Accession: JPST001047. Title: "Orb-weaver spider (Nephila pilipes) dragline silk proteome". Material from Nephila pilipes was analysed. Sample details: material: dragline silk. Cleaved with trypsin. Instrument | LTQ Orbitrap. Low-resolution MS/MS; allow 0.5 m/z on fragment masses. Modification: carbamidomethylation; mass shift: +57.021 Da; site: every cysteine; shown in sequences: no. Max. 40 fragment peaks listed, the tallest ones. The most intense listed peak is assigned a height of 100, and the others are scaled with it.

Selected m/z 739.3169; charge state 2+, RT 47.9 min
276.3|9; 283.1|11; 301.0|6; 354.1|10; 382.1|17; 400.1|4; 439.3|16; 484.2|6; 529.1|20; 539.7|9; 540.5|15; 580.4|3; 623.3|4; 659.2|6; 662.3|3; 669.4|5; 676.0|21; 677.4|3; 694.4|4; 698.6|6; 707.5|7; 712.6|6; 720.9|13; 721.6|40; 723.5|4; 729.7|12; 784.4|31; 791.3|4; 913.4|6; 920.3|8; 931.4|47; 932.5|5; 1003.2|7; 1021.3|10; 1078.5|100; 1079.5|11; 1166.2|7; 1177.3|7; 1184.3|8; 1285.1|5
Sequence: EGNVFM[Oxidation]DETYTR
How sure: 0.99
Formula: C62H92N16O24S
Calculated monoisotopic mass: 1476.6191 Da
Precursor mass error: +0.1 ppm
Bonds covered: 7 of 11
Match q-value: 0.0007
Peak annotations: 276.3 y2 | 439.3 y3 | 669.4 y5 | 784.4 y6 | 931.4 y7 | 1078.5 y8 | 539.7 y8^2+ | 301.0 b3 | 400.1 b4 | 694.4 b6 | 913.4 y7-H2O | 580.4 y9-H2O^2+ | 283.1 b3-H2O | 382.1 b4-H2O | 677.4 b6-NH3 | 791.3 b7-H2O | 920.3 b8-H2O | 1021.3 b9-H2O | 932.5 y7 iso1 | 1079.5 y8 iso1